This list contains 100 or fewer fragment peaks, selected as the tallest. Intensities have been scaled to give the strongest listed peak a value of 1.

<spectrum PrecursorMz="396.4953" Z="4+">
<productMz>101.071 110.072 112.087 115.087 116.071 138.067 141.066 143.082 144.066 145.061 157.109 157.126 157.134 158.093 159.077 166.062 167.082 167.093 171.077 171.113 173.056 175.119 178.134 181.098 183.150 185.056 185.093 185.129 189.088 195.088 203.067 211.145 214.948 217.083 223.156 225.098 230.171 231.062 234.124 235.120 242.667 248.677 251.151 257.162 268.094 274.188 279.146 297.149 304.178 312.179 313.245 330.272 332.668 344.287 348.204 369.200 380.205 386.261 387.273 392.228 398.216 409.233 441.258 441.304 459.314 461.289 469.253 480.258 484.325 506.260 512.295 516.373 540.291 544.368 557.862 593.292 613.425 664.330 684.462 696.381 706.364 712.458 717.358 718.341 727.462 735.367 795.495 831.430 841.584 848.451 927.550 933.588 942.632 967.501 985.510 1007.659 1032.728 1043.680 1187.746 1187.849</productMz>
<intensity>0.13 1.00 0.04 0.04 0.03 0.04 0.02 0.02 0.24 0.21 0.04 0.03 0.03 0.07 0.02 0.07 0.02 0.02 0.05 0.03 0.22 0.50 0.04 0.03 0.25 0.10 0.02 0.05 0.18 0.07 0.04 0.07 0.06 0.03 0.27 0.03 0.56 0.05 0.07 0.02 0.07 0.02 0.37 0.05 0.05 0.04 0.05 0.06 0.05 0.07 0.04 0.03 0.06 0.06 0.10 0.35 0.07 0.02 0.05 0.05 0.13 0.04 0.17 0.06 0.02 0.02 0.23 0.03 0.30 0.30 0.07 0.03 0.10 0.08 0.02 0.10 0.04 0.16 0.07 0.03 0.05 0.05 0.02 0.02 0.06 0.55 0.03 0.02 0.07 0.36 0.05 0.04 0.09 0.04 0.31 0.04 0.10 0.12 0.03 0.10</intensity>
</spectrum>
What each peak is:
112.087,imm R-NH3
157.109,y1-H2O
158.093,y1-NH3
175.119,y1
230.171,cleaved tag
242.667,y4²⁺
257.162,y2-NH3
274.188,y2
380.205,b4-H2O
387.273,y3
398.216,b4
441.258,a5
469.253,b5
484.325,y4
512.295,a6
540.291,b6
557.862,y8²⁺
841.584,y5
942.632,y6
1043.680,y7
Hits:
1. RPGSAATTK(tmt)PIVR (very strong, 99%)
Modifications: a TMT 6/10/11-plex tag on K9
Calculated mass: 1581.9518 Da
Error: +0.2 ppm
Intensity explained: 26%
Bond coverage: 9 of 12
Source protein: Centrosomal protein of 131 kDa (CEP131, Q9UPN4)
Residues: 32-44
Measured neutral mass: 1581.952 Da

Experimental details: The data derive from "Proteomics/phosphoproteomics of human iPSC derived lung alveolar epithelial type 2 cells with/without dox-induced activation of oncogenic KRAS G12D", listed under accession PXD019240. The biological material was derived from Homo sapiens. enzyme=trypsin. Instrument of acquisition: Q Exactive HF-X. Processing: isotope clusters collapsed and converted to charge 1; other peaks left as measured.